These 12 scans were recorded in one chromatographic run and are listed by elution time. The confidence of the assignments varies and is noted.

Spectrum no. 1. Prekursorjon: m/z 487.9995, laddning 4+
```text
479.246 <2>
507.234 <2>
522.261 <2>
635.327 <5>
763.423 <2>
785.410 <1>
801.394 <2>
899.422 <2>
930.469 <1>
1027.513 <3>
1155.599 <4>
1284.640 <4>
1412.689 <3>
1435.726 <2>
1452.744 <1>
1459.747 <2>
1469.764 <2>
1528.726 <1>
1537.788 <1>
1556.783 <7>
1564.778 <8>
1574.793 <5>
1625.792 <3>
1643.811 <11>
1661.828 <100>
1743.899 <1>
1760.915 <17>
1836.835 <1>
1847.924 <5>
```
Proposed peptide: TSVPEERQSTAKKEKGSS
Estimated confidence: fairly high
Calculated mass: 1947.9861 Da
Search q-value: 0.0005
Order not fixed by the main ion series: E6-A11, E14-S18
Identified fragments:
y13(3+): 479.246
y5: 507.234
y14(3+): 522.261
y6: 635.327
y7: 763.423
y13: 1435.726
y14: 1564.778
y15-18: 1643.811
y15: 1661.828
y16: 1760.915
y17: 1847.924

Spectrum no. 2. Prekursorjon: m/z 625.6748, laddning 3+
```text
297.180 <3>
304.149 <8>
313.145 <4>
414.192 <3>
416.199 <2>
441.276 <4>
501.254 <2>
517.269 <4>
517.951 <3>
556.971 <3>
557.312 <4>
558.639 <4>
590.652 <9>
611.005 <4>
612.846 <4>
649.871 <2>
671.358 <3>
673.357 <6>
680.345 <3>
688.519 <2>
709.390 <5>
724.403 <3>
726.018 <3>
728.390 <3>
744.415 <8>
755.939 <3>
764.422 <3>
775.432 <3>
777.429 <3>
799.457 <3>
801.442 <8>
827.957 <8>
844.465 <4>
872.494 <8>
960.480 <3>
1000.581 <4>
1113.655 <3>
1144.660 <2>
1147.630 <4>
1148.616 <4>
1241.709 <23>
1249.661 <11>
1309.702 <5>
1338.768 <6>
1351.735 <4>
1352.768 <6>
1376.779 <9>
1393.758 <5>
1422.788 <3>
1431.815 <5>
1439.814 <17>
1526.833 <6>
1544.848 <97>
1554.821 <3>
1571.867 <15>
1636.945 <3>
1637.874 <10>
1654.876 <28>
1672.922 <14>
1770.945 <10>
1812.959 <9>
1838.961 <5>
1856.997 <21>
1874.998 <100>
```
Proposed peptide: TTQPAKTSTSKAKIQPTS
Estimated confidence: fairly high
Calculated mass: 1874.0109 Da
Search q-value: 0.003
Order not fixed by the main ion series: K6-T7, S8-S10, A12-Q15, P16-S18
Identified fragments:
y3: 304.149
b3-18: 313.145
y4-18: 414.192
int. AKIQ: 441.276
y14(2+): 724.403
b7: 728.390
y7: 744.415
y15-17(2+): 764.422
b15-18(2+): 777.429
y16-18(2+): 827.957
y8: 872.494
y11: 1147.630
y11 isotope: 1148.616
y13: 1376.779
y15-18: 1526.833
y15: 1544.848
b15-17: 1554.821
b15: 1571.867
y16-18: 1654.876
y16: 1672.922
parent: 1874.998

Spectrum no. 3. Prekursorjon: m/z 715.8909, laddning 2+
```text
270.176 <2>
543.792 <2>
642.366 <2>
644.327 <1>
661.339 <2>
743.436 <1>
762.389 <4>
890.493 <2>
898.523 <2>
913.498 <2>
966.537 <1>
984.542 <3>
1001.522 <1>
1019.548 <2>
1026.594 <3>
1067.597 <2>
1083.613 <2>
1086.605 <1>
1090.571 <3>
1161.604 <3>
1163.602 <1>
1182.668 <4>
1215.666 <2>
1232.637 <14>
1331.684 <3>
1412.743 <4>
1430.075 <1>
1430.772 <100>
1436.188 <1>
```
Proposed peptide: VVAAAEKTKQGVTE
Estimated confidence: high
Calculated mass: 1429.7777 Da
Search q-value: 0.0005
Order not fixed by the main ion series: none
Identified fragments:
b3: 270.176
b13(2+): 642.366
y6-17: 644.327
y6: 661.339
y7: 762.389
y8: 890.493
b9: 898.523
y9-18: 1001.522
y9: 1019.548
b10: 1026.594
b11: 1083.613
y10: 1090.571
y11: 1161.604
b12: 1182.668
y12: 1232.637
y13: 1331.684
parent: 1430.772

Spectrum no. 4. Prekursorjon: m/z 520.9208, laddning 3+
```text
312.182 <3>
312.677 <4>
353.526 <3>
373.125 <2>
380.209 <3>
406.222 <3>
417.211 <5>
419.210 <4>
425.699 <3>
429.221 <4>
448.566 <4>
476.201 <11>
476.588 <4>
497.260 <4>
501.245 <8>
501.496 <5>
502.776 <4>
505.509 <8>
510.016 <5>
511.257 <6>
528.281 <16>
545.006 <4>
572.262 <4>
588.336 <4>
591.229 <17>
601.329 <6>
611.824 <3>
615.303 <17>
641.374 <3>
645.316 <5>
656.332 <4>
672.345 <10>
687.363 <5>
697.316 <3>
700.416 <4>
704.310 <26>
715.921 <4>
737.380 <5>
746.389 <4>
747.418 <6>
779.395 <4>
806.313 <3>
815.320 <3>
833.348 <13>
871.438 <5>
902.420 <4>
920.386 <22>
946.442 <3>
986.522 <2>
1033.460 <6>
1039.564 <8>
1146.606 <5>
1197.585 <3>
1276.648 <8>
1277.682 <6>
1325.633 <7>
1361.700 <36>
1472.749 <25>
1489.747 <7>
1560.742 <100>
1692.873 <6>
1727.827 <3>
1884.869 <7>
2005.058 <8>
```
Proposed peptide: RDQKLSELDDRAD
Estimated confidence: high
Calculated mass: 1559.7540 Da
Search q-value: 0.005
Order not fixed by the main ion series: R1-D2, Q3-K4, D10-D13
Identified fragments:
b5-18(2+): 312.182
b5-17(2+): 312.677
b7(2+): 429.221
y4: 476.201
b4-17: 511.257
b4: 528.281
y5: 591.229
b5: 641.374
y11(2+): 645.316
y6: 704.310
y7: 833.348
y8: 920.386
y9: 1033.460
parent: 1560.742

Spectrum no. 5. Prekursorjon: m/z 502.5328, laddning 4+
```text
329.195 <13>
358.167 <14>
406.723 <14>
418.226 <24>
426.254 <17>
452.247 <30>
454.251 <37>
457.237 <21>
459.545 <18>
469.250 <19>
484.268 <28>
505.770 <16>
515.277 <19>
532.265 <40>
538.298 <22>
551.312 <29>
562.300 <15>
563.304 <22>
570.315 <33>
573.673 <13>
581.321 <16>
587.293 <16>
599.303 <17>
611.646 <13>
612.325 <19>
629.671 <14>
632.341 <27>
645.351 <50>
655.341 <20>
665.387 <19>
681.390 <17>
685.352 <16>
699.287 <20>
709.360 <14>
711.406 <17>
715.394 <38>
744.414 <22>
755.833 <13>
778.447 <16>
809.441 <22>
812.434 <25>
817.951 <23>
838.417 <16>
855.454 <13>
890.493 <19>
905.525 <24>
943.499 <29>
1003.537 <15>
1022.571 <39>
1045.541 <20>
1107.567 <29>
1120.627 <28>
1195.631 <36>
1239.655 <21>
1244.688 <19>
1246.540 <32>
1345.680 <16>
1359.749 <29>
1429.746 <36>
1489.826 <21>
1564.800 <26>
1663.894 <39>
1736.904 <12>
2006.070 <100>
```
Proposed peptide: PTVKEEKPPEKVINKDVG
Estimated confidence: fairly high
Calculated mass: 2006.1048 Da
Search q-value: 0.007
Order not fixed by the main ion series: P1-V3, E5-K7, P8-K11, K15-D16, V17-G18
Identified fragments:
b7(2+): 406.723
y4: 418.226
b4: 426.254
y5: 532.265
b5-17: 538.298
b16(3+): 611.646
b11(2+): 632.341
y6: 645.351
y7: 744.414
b7: 812.434
y15(2+): 855.454
y11: 1195.631
b12-17: 1345.680
y14-17: 1564.800

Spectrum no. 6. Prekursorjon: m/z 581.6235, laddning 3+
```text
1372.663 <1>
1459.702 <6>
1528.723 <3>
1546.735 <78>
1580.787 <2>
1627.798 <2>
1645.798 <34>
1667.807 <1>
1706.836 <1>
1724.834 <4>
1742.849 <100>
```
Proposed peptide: PVSSSLSVRRSYSSSSG
Estimated confidence: fairly high
Calculated mass: 1741.8595 Da
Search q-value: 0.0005
Order not fixed by the main ion series: S5-S15
Identified fragments:
y13: 1372.663
y14: 1459.702
y15-18: 1528.723
y15: 1546.735
b15: 1580.787
y16-18: 1627.798
y16: 1645.798
b16: 1667.807
parent: 1742.849

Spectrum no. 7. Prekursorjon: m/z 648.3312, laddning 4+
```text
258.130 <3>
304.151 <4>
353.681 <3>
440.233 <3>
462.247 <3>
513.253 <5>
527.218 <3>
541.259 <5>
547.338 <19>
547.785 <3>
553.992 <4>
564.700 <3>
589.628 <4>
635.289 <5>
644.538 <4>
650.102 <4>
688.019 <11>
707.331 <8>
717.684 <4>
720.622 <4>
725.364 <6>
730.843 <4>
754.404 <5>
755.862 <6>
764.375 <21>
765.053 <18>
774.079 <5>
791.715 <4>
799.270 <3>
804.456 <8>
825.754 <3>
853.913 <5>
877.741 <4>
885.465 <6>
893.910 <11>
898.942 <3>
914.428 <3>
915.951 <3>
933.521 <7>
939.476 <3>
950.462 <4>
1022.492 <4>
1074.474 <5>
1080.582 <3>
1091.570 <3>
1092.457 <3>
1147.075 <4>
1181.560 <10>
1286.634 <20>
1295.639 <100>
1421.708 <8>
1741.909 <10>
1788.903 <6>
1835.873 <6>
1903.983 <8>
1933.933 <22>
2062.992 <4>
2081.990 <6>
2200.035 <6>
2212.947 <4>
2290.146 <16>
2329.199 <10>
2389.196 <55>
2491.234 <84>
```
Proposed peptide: VTVTQKVEEHEETFEEKLVSTK
Estimated confidence: fairly high
Calculated mass: 2589.3174 Da
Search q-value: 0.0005
Order not fixed by the main ion series: T2-V3, T4-Q5, V7-E8, E9-T13, E16-K17, L18-K22
Identified fragments:
y5: 547.338
y17(3+): 688.019
b13(2+): 755.862
y19(3+): 764.375
y7: 804.456
b8: 885.465
b15(2+): 893.910
y8: 933.521
b17(2+): 1022.492
y9: 1080.582
parent(2+): 1295.639
y12-18: 1421.708
y16: 1933.933
y21: 2491.234

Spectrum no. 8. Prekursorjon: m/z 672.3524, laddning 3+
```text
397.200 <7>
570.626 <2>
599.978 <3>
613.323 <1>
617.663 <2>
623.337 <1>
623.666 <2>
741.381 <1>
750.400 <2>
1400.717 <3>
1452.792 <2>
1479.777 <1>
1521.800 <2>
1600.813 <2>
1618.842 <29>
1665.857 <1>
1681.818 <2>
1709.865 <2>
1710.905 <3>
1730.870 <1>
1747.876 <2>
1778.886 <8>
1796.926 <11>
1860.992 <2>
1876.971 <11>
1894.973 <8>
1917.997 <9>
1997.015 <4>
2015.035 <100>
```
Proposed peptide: PGLEPPVAQRLPSHTESVT
Estimated confidence: fairly high
Calculated mass: 2014.0484 Da
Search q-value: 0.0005
Order not fixed by the main ion series: P6-H14, T15-E16, V18-T19
Identified fragments:
b4: 397.200
b14: 1479.777
y14: 1521.800
y15-18: 1600.813
y15: 1618.842
b16: 1709.865
y16-17: 1730.870
y16: 1747.876
b17-18: 1778.886
b17: 1796.926
y17: 1860.992
y18: 1917.997
parent: 2015.035

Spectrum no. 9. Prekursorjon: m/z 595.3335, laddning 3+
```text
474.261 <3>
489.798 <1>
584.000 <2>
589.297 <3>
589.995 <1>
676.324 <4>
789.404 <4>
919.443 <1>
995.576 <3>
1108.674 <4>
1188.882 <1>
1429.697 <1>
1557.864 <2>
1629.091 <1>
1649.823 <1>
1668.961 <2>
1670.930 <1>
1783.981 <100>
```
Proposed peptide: [+42.0106]-ALKRINKELSDLARD
Estimated confidence: fairly high
Calculated mass: 1782.9952 Da
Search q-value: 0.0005
Order not fixed by the main ion series: K3-E8, L12-D15
Identified fragments:
y4: 474.261
b8-17(2+): 489.798
y5: 589.297
y6: 676.324
y7: 789.404
b8: 995.576
b9: 1108.674
y13: 1557.864
y14: 1670.930
parent: 1783.981

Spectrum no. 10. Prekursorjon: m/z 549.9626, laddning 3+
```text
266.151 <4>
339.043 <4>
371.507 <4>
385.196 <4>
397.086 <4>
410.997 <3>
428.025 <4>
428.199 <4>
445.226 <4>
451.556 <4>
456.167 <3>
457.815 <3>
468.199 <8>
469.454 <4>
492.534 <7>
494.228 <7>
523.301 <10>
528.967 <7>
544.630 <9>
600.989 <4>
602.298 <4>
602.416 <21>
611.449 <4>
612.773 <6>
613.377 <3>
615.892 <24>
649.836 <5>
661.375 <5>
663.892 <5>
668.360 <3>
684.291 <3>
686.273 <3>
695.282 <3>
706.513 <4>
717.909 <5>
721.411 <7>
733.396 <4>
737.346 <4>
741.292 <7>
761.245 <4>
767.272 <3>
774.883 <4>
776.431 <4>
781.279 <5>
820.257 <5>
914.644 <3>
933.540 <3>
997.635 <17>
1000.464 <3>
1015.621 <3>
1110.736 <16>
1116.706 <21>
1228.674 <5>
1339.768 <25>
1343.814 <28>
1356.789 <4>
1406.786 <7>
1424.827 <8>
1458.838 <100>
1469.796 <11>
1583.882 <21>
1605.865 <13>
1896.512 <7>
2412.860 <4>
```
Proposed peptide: [+42.0106]-M[+15.9949]DNLSDALKKLKIT
Estimated confidence: low
Lower-ranked matches: VHLQPLGRASGPLDTS [very low]
Another sequence also explains some of the peaks.
Identified fragments for the first candidate:
y8(2+): 457.815
b4-64: 468.199
y5: 602.416
y12-17(2+): 663.892
y13-17(2+): 721.411
b7-64: 741.292
y8: 914.644
y10: 1116.706
y12: 1343.814
y13: 1458.838

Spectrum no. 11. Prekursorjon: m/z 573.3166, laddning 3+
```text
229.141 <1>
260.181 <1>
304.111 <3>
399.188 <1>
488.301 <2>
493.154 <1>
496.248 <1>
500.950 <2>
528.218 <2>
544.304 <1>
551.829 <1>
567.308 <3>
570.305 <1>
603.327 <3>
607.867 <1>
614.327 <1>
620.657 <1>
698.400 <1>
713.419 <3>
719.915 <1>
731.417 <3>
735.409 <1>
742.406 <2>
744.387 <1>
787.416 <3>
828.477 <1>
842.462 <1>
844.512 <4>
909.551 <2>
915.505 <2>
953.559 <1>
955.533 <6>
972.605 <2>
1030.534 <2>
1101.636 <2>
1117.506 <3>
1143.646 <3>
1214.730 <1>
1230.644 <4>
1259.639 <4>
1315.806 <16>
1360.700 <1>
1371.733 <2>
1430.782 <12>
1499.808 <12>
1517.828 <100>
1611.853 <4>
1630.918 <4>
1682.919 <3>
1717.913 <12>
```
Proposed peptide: SLSDTIEKLKDEVLK
Estimated confidence: high
Calculated mass: 1716.9509 Da
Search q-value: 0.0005
Order not fixed by the main ion series: E12-K15
Identified fragments:
int. SDT: 304.111
y4: 488.301
y14(3+): 544.304
parent-18(3+): 567.308
y5: 603.327
y10(2+): 607.867
y6-18: 713.419
y6: 731.417
y7: 844.512
y8: 972.605
y9: 1101.636
y10: 1214.730
b11: 1230.644
y11: 1315.806
y12: 1430.782
y13-18: 1499.808
y13: 1517.828
y14: 1630.918

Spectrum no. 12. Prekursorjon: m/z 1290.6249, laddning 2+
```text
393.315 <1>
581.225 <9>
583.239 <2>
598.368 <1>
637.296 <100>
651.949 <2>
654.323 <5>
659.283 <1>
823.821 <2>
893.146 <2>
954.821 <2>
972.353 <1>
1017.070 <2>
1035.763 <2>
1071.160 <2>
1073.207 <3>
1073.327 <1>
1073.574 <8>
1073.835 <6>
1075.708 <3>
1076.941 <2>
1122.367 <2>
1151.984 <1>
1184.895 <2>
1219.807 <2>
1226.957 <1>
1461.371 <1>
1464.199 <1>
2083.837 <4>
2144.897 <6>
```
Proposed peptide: FTMKEISIAMM[+15.9949]YTVVTPMLNPF
Estimated confidence: very low
Lower-ranked matches: FTMKEISIAM[+15.9949]MYTVVTPMLNPF [very low]; FTM[+15.9949]KEISIAMMYTVVTPMLNPF [very low]; FTMKEISIAMMYTVVTPM[+15.9949]LNPF [very low]
The fragments leave the site open.
Identified fragments for the first candidate:
b5: 637.296

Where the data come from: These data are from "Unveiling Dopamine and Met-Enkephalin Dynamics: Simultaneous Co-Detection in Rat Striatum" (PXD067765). Species sampled: Rattus norvegicus. Recorded for this sample: material: striatal slice releasate; extract: C18 microbead capture. No protease was used to prepare these peptides. Measurements were performed with timsTOF Pro 2 as the instrument.